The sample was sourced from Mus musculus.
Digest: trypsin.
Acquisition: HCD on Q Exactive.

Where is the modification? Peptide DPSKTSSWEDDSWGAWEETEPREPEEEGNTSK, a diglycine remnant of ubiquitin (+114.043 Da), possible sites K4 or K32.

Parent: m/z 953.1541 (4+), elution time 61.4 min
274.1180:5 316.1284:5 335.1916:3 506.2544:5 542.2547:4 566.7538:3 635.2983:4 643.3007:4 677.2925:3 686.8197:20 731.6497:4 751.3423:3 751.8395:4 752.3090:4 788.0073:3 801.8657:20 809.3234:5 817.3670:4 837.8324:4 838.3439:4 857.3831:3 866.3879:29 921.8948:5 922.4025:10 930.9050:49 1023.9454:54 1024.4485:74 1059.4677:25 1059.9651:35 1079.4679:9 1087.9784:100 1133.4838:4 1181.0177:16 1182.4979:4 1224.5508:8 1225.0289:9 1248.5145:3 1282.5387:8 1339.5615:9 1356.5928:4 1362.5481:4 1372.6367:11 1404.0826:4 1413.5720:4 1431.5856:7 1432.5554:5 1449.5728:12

K4, not K32, is consistent with y16++ at 930.9050, y17++ at 1023.9454 and y19++ at 1087.9784. The residue carrying it is K4: DPSK[GG]TSSWEDDSWGAWEETEPREPEEEGNTSK.

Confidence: very high
Annotation:
- 274.1180: internal SW
- 316.1284: internal WE
- 335.1916: y3
- 506.2544: y5
- 542.2547: b4
- 566.7538: b9++
- 635.2983: y6
- 643.3007: b5
- 686.8197: y12++
- 751.3423: y13++
- 751.8395: y13++ 13C
- 801.8657: y14++
- 809.3234: b13-H2O++
- 817.3670: b7
- 837.8324: b14-H2O++
- 857.3831: y15-H2O++
- 866.3879: y15++
- 921.8948: y16-H2O++
- 922.4025: y16-NH3++
- 930.9050: y16++
- 1023.9454: y17++
- 1024.4485: y17++ 13C
- 1059.4677: y18++
- 1059.9651: y18++ 13C
- 1079.4679: y19-NH3++
- 1087.9784: y19++
- 1181.0177: y20++
- 1224.5508: y21++
- 1339.5615: y23++
- 1362.5481: b11
- 1372.6367: y12
- 1404.0826: y24++
- 1431.5856: b12-H2O
- 1432.5554: b12-NH3
- 1449.5728: b12